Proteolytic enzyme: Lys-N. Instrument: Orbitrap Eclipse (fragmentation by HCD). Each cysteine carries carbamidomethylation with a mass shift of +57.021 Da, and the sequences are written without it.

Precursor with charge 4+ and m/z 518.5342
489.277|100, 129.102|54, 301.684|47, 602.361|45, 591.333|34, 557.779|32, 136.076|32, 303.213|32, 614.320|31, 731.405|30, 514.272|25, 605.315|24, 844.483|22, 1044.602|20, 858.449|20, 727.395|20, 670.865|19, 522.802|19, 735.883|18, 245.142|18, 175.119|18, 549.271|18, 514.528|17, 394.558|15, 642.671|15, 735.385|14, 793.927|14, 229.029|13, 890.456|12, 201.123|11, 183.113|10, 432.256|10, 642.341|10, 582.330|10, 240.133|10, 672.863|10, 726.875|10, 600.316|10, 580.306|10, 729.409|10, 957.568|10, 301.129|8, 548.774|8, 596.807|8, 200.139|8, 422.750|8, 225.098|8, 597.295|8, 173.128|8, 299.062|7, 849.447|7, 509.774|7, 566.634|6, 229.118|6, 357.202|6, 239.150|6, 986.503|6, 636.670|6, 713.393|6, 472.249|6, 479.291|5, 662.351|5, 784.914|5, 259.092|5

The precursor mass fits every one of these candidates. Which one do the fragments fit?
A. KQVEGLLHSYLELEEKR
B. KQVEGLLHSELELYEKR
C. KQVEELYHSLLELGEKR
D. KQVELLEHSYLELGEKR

C

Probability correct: 99%
Assigned peaks: 489.277: y4; 301.684: y5++; 602.361: y5; 591.333: y10++; 557.779: b9++; 136.076: immonium Y; 303.213: y2; 614.320: b5; 731.405: y6; 605.315: b10-H2O++; 844.483: y7; 1044.602: y9; 858.449: y14++; 727.395: b6; 670.865: b11++; 522.802: y9++; 735.883: b12++ isotope; 245.142: y4++; 175.119: y1; 549.271: b9-NH3++; 394.558: y10+++; 735.385: b12++; 793.927: y13++; 890.456: b7; 201.123: internal SL; 183.113: internal SL-H2O; 432.256: y3; 582.330: y10-H2O++; 240.133: b2-NH3; 672.863: y11++; 726.875: b12-NH3++; 729.409: y12++; 957.568: y8; 301.129: internal YH; 548.774: b9-H2O++; 422.750: y7++; 225.098: internal HS; 597.295: b5-NH3; 173.128: internal SL-CO; 849.447: y14-H2O++; 229.118: internal VE; 357.202: y6-H2O++; 239.150: b2-H2O; 713.393: y6-H2O; 472.249: y4-NH3; 479.291: y8++; 662.351: b11-NH3++; 784.914: y13-H2O++; 259.092: internal EE